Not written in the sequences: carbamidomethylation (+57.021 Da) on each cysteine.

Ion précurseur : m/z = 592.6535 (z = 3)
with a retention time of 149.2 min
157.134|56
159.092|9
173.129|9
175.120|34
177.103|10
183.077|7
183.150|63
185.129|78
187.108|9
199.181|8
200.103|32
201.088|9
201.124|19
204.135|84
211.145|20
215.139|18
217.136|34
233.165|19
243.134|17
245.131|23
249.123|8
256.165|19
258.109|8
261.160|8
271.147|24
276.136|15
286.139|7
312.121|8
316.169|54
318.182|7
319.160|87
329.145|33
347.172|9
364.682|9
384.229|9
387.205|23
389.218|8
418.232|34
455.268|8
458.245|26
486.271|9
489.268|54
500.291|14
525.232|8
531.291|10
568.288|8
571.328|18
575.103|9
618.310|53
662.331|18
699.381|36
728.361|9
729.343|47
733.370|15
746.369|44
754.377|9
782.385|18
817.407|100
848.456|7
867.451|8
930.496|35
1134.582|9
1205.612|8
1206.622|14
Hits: {"LAMLAAAGFLAQEAVDGK": 0.99}
Calculated monoisotopic mass: 1774.9288 Da
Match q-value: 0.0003
Measured neutral mass: 1774.939 Da
Interpreted peaks:
204.135: y2
319.160: y3
418.232: y4
489.268: y5
618.310: y6
746.369: y7
817.407: y8
930.496: y9
1134.582: y11
1205.612: y12
185.129: b2
316.169: b3
500.291: b5
571.328: b6
699.381: b8
187.108: y2-NH3
728.361: y7-H2O
729.343: y7-NH3
364.682: y7-H2O++
157.134: a2
183.077: int. EA-H2O
200.103: int. AQ
201.088: int. EA
217.136: int. ML-CO
233.165: int. FL-CO
245.131: int. ML
256.165: int. LAA
258.109: int. QE
261.160: int. FL
276.136: int. AGF
286.139: int. AVD
318.182: int. GFL
329.145: int. AQE
347.172: int. AAGF
387.205: int. AMLA
389.218: int. AGFL

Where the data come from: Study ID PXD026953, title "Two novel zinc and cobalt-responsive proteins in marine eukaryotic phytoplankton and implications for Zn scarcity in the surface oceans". The peptides come from proteins digested with trypsin. Data were collected on Q Exactive.